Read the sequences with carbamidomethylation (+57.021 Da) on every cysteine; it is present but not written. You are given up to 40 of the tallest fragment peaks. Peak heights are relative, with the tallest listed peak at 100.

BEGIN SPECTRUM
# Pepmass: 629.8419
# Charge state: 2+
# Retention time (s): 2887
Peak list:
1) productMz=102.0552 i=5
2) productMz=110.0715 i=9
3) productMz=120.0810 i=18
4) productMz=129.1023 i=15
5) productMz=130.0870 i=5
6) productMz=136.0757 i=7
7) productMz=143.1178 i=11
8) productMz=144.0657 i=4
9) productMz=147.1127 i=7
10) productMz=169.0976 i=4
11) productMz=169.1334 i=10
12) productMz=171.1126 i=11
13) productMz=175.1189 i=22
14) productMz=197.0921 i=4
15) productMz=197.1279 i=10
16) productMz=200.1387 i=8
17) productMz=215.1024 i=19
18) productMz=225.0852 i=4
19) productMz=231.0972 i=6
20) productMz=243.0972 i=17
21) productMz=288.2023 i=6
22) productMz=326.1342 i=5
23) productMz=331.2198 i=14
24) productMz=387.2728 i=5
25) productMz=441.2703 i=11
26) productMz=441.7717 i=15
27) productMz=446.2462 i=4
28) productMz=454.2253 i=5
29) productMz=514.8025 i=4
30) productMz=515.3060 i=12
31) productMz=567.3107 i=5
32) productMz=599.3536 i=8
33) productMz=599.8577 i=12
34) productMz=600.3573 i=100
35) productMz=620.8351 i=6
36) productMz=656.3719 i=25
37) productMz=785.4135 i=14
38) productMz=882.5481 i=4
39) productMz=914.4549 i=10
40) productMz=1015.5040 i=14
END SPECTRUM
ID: (+26.02)-VASSTLLDDRR [doubtful, 35%] or none of these [leaning, 65%]
Measured neutral mass: 1257.669 Da
Identified fragments:
- y1+, 175.1189
- y2+, 331.2198
- y3+, 446.2462
- b2+, 197.1279
- b5-H2O+, 454.2253
- b6-H2O+, 567.3107
- a2+, 169.1334
- p-H2O++, 620.8351

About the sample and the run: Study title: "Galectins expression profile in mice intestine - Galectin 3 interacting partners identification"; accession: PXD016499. Sample origin: Mus musculus. Recorded for this sample: strain: C57BL/6; material: jejunum enterocytes. Proteins were digested with trypsin. The method of fragmentation was HCD.